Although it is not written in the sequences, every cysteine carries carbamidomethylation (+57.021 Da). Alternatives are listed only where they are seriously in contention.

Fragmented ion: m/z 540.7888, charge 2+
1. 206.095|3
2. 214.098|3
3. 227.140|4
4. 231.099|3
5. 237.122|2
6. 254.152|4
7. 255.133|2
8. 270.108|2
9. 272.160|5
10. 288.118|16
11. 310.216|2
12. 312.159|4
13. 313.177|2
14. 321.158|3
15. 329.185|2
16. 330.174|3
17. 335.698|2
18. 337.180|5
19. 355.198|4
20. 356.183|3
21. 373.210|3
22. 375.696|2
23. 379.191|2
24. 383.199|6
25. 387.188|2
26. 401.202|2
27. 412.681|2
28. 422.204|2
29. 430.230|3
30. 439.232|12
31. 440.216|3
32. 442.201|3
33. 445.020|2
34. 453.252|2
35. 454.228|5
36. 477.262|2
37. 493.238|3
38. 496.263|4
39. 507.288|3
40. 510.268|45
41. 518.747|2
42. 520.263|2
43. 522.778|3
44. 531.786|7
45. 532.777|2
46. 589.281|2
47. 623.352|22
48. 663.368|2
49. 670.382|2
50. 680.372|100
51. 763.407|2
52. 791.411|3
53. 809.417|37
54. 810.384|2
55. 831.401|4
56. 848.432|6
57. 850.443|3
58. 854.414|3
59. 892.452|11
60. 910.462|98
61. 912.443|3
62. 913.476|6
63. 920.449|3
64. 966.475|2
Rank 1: AVTEGIATYR
Est. probability: 0.99
Other possibilities: -
Elemental formula: C47H77N13O16 | Calculated monoisotopic mass: 1079.5611 Da | Mass error: +1.8 ppm | Intensity explained: 76% | Bond coverage: 6 of 9 | Protein's organism: Brucella abortus | Neutral mass: 1079.563 Da | Order not shown by the fragments: A1-V2, T8-R10
Matched peaks: internal-TE at 231.099 | b3-H2O at 254.152 | internal-TEG-H2O at 270.108 | b3 at 272.160 | internal-TEG at 288.118 | y2-NH3 at 321.158 | a4 at 373.210 | internal-VTEG at 387.188 | b4 at 401.202 | y3-NH3 at 422.204 | y3 at 439.232 | b5-H2O at 440.216 | y4-NH3 at 493.238 | y9-H2O++ at 496.263 | y4 at 510.268 | precursor-H2O++ at 531.786 | y5 at 623.352 | y6 at 680.372 | y7-H2O at 791.411 | y7 at 809.417 | y8-H2O at 892.452 | y8 at 910.462

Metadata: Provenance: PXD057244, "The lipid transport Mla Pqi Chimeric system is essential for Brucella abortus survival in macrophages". Origin (species): Brucella abortus. Experimental condition: material: cell lysate; extract: Strep-tag affinity pull-down of MpcA (MagStrep XT beads). Protease used: trypsin. Measured on timsTOF Pro.